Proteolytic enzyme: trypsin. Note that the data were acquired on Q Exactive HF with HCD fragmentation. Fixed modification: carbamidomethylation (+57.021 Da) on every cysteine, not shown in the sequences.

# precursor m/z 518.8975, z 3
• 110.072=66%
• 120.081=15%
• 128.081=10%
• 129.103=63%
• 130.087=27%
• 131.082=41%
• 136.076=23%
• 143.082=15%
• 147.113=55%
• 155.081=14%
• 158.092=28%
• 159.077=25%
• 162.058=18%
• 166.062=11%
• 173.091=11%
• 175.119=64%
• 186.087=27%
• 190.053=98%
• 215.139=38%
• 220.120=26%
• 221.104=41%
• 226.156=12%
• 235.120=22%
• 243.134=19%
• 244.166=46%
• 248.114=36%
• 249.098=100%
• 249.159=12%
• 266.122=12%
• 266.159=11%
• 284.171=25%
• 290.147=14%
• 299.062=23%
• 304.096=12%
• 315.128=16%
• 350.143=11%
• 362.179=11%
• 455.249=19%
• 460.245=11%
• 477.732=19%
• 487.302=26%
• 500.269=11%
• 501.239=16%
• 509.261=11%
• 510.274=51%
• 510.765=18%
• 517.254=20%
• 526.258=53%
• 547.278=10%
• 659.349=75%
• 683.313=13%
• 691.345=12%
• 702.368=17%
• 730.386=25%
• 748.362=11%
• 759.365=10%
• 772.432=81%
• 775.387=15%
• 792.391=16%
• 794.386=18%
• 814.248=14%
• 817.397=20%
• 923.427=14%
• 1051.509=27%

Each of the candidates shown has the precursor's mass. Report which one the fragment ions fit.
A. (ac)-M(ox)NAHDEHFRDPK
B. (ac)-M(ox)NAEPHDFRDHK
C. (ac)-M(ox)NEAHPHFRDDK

It's B: (ac)-M(ox)NAEPHDFRDHK.

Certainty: very high, 99%
Interpreted peaks: 110.072 = Imm-H | 120.081 = Imm-F | 129.103 = y1-H2O | 130.087 = y1-NH3 | 147.113 = y1 | 162.058 = a1 | 190.053 = b1 | 266.159 = y2-H2O | 284.171 = y2 | 304.096 = b2 | 315.128 = internal NAE | 350.143 = internal PHD | 477.732 = y7++ | 517.254 = y8-H2O++ | 526.258 = y8++ | 683.313 = y11++ | 702.368 = y5 | 817.397 = y6 | 1051.509 = y8